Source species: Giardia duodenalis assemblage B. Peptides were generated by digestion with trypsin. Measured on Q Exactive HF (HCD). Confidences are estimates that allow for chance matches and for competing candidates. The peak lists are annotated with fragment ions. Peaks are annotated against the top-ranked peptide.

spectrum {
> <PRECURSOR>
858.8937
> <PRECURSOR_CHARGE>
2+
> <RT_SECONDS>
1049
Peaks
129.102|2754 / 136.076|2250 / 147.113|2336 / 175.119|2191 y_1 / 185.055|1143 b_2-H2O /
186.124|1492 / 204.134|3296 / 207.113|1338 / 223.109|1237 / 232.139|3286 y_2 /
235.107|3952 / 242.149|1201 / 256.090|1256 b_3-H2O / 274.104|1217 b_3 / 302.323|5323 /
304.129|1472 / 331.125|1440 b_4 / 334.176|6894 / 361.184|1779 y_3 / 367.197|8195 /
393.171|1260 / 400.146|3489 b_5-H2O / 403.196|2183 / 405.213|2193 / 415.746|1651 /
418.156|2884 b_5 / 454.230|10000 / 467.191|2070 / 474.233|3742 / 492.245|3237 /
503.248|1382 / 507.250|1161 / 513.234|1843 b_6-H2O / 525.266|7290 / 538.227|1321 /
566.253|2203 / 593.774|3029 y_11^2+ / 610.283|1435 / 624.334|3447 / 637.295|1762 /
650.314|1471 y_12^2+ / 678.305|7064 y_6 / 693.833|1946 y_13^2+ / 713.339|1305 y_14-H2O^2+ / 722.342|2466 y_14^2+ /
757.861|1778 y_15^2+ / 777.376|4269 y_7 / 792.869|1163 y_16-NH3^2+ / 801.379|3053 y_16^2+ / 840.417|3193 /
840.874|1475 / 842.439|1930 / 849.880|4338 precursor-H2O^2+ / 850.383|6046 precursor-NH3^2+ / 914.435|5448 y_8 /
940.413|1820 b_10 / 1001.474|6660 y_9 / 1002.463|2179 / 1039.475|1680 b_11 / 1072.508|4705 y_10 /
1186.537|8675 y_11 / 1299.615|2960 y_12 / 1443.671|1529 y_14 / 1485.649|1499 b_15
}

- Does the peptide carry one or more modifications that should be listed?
  No reportable modification.

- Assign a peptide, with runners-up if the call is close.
  DSAGSINASHVSTEEGR [99%]

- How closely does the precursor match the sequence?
  The m/z calculates to 858.8928, so the error is +1.0 ppm.